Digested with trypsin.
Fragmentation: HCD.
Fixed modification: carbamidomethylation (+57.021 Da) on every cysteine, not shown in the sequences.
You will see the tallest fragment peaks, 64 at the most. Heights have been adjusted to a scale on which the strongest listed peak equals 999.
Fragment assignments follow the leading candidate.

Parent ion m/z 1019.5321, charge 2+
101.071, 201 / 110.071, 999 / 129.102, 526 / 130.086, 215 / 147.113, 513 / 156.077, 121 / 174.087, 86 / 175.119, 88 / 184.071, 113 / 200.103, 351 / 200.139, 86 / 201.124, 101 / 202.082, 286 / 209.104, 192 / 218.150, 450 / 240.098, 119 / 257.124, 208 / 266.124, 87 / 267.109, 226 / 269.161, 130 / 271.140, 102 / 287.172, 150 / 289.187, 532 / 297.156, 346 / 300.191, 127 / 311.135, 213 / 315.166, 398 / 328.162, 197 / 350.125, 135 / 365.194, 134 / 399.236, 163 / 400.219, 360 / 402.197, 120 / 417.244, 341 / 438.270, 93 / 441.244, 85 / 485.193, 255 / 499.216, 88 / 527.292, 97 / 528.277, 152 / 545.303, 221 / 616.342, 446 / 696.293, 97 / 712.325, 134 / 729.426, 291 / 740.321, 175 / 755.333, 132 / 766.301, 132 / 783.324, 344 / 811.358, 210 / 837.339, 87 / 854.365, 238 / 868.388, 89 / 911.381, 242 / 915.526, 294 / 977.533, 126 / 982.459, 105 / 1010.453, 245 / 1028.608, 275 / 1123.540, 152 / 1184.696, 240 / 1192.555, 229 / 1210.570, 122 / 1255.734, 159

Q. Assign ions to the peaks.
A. Imm-H at 110.07, y3 at 289.19, y1-H2O at 129.10, y1 at 147.11, y2 at 218.15, y6 at 616.34, b3 at 315.17, y4-NH3 at 400.22, int. AQ at 200.10, b3-H2O at 297.16, b7 at 783.32, y4 at 417.24, y9 at 915.53, y7 at 729.43, b2 at 202.08, y10 at 1028.61, b10 at 1010.45, b9 at 911.38, y12 at 1184.70, b8 at 854.37, b12-H2O at 1192.56, int. EH at 267.11, y5 at 545.30, y1-NH3 at 130.09, int. QQ at 257.12, Imm-Q at 101.07, int. AQQ at 328.16, int. HA at 209.10, y4-H2O at 399.24, y13 at 1255.73, b11 at 1123.54, y5-NH3 at 528.28, a3 at 287.17, int. HAGV at 365.19, a7 at 755.33, int. VIS at 300.19, b12 at 1210.57, b4 at 402.20, b2-H2O at 184.07, a10 at 982.46, int. QAA at 271.14, y2-NH3 at 201.12, b5-H2O at 499.22, int. HAG at 266.12, a2 at 174.09, y2-H2O at 200.14, int. LAQQ at 441.24

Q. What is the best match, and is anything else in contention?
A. (carb)-GTLSDEHAGVISVLAQQAAK, 99%

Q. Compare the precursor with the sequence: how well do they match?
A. Using the theoretical m/z of 1019.5318, one obtains an error of +0.3 ppm.

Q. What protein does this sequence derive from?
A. Ragulator complex protein LAMTOR5 (LAMTOR5, O43504), residues 35 to 54.

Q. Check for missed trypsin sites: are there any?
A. It has none.

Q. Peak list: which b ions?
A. b2, b3, b4, b7, b8, b9, b10, b11 and b12.